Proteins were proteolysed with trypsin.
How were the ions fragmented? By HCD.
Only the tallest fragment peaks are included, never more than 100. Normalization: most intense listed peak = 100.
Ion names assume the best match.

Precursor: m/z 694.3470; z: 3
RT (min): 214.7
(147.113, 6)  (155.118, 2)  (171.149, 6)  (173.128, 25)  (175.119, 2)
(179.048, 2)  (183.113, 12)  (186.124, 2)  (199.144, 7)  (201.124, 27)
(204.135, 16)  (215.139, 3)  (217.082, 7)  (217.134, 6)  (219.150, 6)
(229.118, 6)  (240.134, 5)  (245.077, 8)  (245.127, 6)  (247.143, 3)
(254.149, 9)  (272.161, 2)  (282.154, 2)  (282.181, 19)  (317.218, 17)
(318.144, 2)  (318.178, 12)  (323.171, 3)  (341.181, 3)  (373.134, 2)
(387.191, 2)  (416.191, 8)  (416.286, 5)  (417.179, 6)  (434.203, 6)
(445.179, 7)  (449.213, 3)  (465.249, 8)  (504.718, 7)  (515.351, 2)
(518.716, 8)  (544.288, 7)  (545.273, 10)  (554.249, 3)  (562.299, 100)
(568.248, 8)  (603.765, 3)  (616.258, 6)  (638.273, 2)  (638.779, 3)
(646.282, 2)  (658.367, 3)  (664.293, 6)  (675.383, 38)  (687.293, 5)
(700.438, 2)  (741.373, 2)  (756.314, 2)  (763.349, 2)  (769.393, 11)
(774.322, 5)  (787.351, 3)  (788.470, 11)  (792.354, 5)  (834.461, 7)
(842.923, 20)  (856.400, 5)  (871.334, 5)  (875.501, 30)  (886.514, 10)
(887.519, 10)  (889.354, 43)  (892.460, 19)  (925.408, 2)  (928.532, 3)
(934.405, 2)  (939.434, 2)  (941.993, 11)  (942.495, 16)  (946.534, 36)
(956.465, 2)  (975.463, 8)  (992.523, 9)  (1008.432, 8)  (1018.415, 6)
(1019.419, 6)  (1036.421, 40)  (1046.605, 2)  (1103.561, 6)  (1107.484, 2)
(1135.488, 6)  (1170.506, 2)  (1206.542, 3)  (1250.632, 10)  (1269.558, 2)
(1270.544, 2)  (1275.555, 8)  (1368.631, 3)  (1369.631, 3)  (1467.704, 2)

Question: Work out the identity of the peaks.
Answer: y1 (147.113); y3 (318.178); y4 (465.249); y5 (562.299); y6 (675.383); y7 (788.470); y8 (875.501); y9 (946.534); b2 (245.077); b3 (373.134); b5 (616.258); b6 (687.293); b7 (774.322); b8 (889.354); b8^2+ (445.179); b9 (1036.421); b9^2+ (518.716); b10 (1135.488); b10^2+ (568.248); b11 (1206.542); b11^2+ (603.765); y5-NH3 (545.273); y9-H2O (928.532); b7-H2O (756.314); b8-H2O (871.334); b9-H2O (1018.415); b12-H2O (1275.555); b12-H2O^2+ (638.273); b12-NH3^2+ (638.779); a2 (217.082); a9 (1008.432); internal-SL-CO (173.128); internal-SL-H2O (183.113); internal-SL (201.124); internal-PF-CO (217.134); internal-FV-CO (219.150); internal-PF (245.127); internal-FV (247.143); internal-ASL-H2O (254.149); internal-ASL (272.161); internal-PFGN (416.191); b9-H2O isotope (1019.419)

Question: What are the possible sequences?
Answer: DEQKDASDFVASLLPFGNK, probability 95%

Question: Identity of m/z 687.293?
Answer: m/z 687.293 corresponds to b6, i.e. the first 6 residues (DEQKDA), charge 1+.

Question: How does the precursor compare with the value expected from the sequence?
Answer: Calculation gives m/z 694.3444, hence an error of +3.8 ppm.

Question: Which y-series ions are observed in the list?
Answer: y1, y3, y4, y5, y6, y7, y8 and y9.